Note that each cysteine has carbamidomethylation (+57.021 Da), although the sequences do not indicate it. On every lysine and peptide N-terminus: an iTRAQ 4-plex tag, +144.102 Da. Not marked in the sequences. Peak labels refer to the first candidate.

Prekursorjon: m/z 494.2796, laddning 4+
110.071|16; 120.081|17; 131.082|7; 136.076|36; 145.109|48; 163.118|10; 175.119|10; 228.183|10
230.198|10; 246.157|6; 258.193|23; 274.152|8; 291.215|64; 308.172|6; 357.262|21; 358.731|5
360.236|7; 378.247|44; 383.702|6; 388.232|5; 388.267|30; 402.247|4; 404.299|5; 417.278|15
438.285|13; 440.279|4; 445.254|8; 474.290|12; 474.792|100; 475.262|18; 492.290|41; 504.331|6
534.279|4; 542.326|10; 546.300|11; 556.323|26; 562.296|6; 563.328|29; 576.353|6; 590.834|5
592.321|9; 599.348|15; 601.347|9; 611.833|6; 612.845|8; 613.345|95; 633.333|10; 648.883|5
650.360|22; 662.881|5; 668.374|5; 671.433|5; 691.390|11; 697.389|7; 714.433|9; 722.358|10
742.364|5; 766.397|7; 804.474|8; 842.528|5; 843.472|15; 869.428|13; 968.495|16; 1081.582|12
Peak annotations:
m/z 291.215: y1
m/z 378.247: y2
m/z 492.290: y3
m/z 563.328: y4
m/z 650.360: y5
m/z 258.193: b1
m/z 357.262: b2
m/z 504.331: b3
m/z 417.278: b5++
m/z 474.792: b6++
m/z 556.323: b7++
m/z 613.345: b8++
m/z 662.881: b9++
m/z 360.236: y2-H2O
m/z 475.262: y3-NH3
m/z 546.300: y4-NH3
m/z 633.333: y5-NH3
m/z 697.389: b10-H2O++
m/z 230.198: a1
m/z 388.232: int. KD
m/z 445.254: int. GKD
m/z 592.321: int. FGKD
m/z 120.081: Imm-F
m/z 136.076: Imm-Y
m/z 145.109: tag ion
Possible sequences:
1. IVFGKDYNVSANSK (99%)
Mods: only the fixed ones
Calculated mass: 1973.0947 Da
Error: -2.8 ppm
Backbone bonds with an ion: 12 of 13
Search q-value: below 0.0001
Protein: L-lactate dehydrogenase C chain (Ldhc, P00342)
Residues: 77-90
Organism: Mus musculus
Measured neutral mass: 1973.089 Da

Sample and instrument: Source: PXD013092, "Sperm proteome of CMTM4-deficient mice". The sample is from Mus musculus. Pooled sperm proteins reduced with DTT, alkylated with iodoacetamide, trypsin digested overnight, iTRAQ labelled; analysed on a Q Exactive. Conditions of this sample: material: sperm; itraq mix: Cmtm4 knockout and wild type. Proteolytic enzyme: trypsin. The data come from Q Exactive.